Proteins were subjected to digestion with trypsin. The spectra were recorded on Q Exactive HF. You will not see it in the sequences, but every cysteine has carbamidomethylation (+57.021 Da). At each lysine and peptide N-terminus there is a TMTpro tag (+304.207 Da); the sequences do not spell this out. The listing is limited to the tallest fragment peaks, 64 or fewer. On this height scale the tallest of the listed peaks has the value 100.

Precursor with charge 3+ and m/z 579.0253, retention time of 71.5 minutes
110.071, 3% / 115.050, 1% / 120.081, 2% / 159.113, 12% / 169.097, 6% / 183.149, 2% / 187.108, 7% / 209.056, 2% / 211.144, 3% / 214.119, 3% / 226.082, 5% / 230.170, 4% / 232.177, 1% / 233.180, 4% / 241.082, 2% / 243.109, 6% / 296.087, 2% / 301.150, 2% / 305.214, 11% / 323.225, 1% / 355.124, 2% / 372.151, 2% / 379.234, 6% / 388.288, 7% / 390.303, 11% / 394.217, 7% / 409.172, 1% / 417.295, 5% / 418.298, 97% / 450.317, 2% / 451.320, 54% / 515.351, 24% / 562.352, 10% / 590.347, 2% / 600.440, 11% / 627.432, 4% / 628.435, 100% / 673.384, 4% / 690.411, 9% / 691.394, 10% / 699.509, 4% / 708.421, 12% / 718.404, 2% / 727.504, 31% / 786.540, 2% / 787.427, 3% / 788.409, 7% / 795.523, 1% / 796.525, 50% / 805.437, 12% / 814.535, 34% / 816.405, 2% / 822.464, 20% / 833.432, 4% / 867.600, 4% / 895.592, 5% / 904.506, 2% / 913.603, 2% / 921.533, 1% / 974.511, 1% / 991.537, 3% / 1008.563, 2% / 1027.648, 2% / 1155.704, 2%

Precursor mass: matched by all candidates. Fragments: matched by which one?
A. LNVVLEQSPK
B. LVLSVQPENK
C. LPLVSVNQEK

Answer: C, LPLVSVNQEK. Compare the matched b and y ions: 2 for A, 2 for B and 13 for C.

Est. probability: 0.99
Interpreted peaks:
m/z 159.11: int(VS-CO)
m/z 169.10: int(VS-H2O)
m/z 183.15: int(PL-CO)
m/z 187.11: int(VS)
m/z 211.14: int(PL)
m/z 214.12: int(VN)
m/z 243.11: int(NQ)
m/z 301.15: int(SVN)
m/z 305.21: intact tag
m/z 372.15: int(NQE)
m/z 390.30: a1
m/z 418.30: b1
m/z 451.32: y1
m/z 515.35: b2
m/z 562.35: y2-H2O
m/z 600.44: a3
m/z 628.44: b3
m/z 690.41: y3-H2O
m/z 691.39: y3-NH3
m/z 699.51: a4
m/z 708.42: y3
m/z 727.50: b4
m/z 786.54: a5
m/z 796.53: b5-H2O
m/z 805.44: y4-NH3
m/z 814.54: b5
m/z 822.46: y4
m/z 895.59: b6-H2O
m/z 904.51: y5-NH3
m/z 913.60: b6
m/z 921.53: y5
m/z 991.54: y6-NH3
m/z 1008.56: y6
m/z 1027.65: b7
m/z 1155.70: b8